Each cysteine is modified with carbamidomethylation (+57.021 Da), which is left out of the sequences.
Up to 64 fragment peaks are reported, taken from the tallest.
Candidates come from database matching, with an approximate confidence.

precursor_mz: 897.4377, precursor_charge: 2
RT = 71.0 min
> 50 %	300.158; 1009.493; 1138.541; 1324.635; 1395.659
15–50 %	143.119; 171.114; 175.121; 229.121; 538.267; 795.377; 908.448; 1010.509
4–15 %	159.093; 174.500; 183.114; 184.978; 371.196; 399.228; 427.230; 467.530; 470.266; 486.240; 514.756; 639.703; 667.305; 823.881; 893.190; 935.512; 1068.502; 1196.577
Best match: AVEVAWETLQEEFSR
Conf.: 99%
Formula: C80H120N20O27; Calculated monoisotopic mass: 1792.8632 Da; Mass error: -1.3 ppm; Bonds covered: 11 of 14; From protein: Dynamin-like GTPase OPA1, mitochondrial (OPA1, O60313); Species: Homo sapiens; Measured neutral mass: 1792.861 Da; Residues whose order the peaks leave open: A1-V2, E12-S14
Explained peaks: 175.12 is y1, 538.27 is y4, 667.31 is y5, 795.38 is y6, 908.45 is y7, 1009.49 is y8, 1138.54 is y9, 1324.64 is y10, 1395.66 is y11, 171.11 is b2, 300.16 is b3, 399.23 is b4, 470.27 is b5, 143.12 is a2, 229.12 is internal-VE, 371.20 is internal-LQE, 486.24 is internal-EVAW, 159.09 is immonium W

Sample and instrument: The sample analysed here came from Homo sapiens. Sample details: material: laser-microdissected glomeruli (FFPE kidney biopsy); clinical group: C3 glomerulonephritis. The proteins had been digested by trypsin.